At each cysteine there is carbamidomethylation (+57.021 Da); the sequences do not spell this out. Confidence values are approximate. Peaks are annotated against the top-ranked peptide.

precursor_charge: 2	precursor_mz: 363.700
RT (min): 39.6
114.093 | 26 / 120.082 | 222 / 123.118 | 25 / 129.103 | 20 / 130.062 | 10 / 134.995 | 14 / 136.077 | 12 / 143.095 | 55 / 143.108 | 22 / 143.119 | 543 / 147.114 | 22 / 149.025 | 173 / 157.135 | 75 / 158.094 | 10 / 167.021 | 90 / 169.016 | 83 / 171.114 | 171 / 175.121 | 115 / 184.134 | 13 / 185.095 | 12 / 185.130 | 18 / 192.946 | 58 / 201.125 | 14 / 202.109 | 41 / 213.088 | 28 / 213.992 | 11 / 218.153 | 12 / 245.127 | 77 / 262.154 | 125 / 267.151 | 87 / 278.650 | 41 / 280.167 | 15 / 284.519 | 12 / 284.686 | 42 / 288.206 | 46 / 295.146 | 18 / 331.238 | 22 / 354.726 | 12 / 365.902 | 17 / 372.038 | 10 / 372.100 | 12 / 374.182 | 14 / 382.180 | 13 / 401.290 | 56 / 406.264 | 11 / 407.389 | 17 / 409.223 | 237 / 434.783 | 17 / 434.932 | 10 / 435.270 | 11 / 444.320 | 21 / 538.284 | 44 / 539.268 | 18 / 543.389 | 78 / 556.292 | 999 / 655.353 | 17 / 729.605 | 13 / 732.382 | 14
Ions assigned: y1 +R 175.121; y2 +S 262.154; y3 +F 409.223; y4 +F 556.292; y4 2+ 278.650; b2 +AV 171.114; y1-NH3 158.094; y2-NH3 245.127; y4-H2O 538.284; y4-NH3 539.268; a2 143.119; internal FF-CO 267.151; internal FF 295.146; internal FFS 382.180; Imm-F 120.082
Peptide matches:
  AVFFSR, probability 90%
Mods: none
Formula: C35H51N9O8
Calculated mass: 725.3861 Da
Matched intensity: 68%
Bonds covered: 4 of 5
Protein match: FERM, ARHGEF and pleckstrin domain-containing protein 2 (FARP2, O94887)
Location: 332-337
Order not shown by the fragments: A1-V2

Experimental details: The sample under study is from Homo sapiens. enzyme=trypsin. Fragmentation was carried out by HCD.